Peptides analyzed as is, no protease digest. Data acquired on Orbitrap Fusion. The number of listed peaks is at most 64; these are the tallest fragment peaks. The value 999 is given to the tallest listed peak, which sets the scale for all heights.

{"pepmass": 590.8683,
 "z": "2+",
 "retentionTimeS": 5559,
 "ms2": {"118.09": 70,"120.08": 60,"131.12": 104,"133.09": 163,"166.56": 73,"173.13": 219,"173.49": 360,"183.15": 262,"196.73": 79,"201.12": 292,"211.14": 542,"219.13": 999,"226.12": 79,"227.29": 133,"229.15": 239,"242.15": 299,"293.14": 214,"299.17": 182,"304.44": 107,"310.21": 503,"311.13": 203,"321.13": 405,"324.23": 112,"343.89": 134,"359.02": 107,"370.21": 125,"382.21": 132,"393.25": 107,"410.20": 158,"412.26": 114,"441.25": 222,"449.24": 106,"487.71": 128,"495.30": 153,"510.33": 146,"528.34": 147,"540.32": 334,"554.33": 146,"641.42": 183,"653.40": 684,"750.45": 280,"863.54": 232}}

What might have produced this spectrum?
LQQVALPLVTV
Match probability: 98%

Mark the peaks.
118.09 (y(1)), 183.15 (internal LP-CO), 201.12 (y(2)-H2O), 211.14 (internal LP), 219.13 (y(2)), 242.15 (b(2)), 299.17 (internal QVA), 310.21 (internal PLV), 324.23 (internal LPL), 370.21 (b(3)), 412.26 (internal QVAL), 510.33 (y(5)-H2O), 528.34 (y(5)), 540.32 (b(5)), 641.42 (y(6)), 653.40 (b(6)), 750.45 (b(7)), 863.54 (b(8))

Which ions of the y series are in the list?
y1, y2, y5 and y6.

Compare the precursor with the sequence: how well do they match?
theoretical_mz=590.8686; error=-0.6 ppm.